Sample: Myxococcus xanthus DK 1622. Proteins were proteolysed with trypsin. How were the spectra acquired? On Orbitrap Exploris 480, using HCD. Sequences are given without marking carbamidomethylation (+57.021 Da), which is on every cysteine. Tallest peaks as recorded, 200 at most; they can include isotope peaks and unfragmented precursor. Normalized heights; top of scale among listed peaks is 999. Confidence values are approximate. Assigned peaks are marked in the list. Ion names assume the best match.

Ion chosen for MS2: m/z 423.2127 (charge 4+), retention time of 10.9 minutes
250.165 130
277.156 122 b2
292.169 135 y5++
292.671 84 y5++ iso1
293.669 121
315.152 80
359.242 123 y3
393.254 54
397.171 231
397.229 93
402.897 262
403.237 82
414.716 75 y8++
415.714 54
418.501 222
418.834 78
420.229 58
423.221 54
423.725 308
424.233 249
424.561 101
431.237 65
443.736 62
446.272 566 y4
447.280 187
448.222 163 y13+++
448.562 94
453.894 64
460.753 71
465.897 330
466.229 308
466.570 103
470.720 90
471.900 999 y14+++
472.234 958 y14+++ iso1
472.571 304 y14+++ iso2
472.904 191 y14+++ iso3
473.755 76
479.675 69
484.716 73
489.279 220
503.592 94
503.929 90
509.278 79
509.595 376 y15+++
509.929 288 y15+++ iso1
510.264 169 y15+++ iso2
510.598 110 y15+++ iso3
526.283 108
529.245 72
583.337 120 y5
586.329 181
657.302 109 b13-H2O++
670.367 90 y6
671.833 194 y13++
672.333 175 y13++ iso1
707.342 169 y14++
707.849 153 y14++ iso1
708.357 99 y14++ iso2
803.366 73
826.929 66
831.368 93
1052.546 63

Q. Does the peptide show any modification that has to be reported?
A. No, none to report.

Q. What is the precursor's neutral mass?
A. 1688.822 Da = 4 × (m/z − 1.00728).

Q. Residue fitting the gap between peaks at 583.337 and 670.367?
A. The gap equals 87.030 and corresponds to serine (S), which has a residue mass of 87.032.

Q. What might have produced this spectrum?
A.
1) YLAGERDGASSHSLAR - 99%